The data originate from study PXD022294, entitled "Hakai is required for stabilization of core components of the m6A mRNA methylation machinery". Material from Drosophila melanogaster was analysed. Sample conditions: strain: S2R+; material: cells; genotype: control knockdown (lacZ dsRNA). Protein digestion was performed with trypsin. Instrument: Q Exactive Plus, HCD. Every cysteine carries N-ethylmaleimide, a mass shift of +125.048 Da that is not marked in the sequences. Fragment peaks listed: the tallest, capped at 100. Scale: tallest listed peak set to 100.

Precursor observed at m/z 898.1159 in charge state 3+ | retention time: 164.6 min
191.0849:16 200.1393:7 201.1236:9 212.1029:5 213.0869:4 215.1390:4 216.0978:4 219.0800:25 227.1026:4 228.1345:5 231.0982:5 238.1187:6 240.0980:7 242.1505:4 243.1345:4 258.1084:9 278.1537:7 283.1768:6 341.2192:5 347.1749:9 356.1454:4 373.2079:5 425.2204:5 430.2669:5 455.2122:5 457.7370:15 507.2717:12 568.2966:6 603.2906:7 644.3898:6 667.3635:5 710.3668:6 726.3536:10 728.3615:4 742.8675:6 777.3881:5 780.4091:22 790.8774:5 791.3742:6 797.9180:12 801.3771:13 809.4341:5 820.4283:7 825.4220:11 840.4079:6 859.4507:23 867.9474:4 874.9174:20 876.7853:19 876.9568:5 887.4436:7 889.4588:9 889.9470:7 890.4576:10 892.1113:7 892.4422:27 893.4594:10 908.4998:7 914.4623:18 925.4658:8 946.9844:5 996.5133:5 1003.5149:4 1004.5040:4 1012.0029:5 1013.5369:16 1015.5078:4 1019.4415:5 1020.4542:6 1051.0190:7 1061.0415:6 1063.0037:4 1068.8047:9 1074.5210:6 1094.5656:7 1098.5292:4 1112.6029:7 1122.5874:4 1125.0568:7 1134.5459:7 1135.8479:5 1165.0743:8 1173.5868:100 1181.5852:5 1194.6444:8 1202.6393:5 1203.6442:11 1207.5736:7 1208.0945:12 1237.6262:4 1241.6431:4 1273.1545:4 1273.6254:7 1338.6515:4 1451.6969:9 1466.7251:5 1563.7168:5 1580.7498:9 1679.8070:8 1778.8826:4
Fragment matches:
191.08 a(2)
200.14 internal AK
219.08 b(2)
227.10 internal PE
278.15 y(2)
283.18 b(3)-CH4SO
347.17 b(3)
356.15 internal PEE
425.22 y(3)
455.21 internal PEEV
457.74 b(8) 2+
507.27 b(9) 2+
568.30 internal PEEVL
667.36 internal PEEVLV
710.37 y(5)
726.35 y(12) 2+
742.87 b(13) 2+
790.88 y(13) 2+
791.37 b(14)-NH3 2+
801.38 b(7)
809.43 y(6)
825.42 y(21) 3+
840.41 y(14) 2+
876.79 prec-CH4SO 3+
889.95 y(15) 2+
892.11 prec-H2O 3+
892.44 prec-NH3 3+
908.50 y(7)
914.46 b(8)
996.51 b(9)-NH3
1013.54 b(9)
1061.04 b(19)-H2O 2+
1094.57 y(9)
1112.60 b(10)
1125.06 y(19) 2+
1134.55 b(20) 2+
1165.07 y(20)-NH3 2+
1173.59 y(20) 2+
1208.09 b(21) 2+
1237.63 y(21) 2+
1241.64 b(11)
1273.15 y(22) 2+
1273.63 b(22) 2+
1338.65 b(12)-NH3
1451.70 y(12)
1466.73 b(13)-H2O
1563.72 y(13)-NH3
1580.75 y(13)
1679.81 y(14)
1778.88 y(15)
Interpretation: M(+15.99)AKPEEVLVVENENGEVVREFMK, probability 99%
Theoretical neutral mass: 2691.3248 Da
Precursor error: +0.4 ppm
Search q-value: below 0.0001
From protein: Exportin-1 (emb, Q9TVM2)
Location: 416-438
Observed mass: 2691.326 Da
Residues the ladder does not order: E5-V7, N12-E13, G15-E16, R19-E20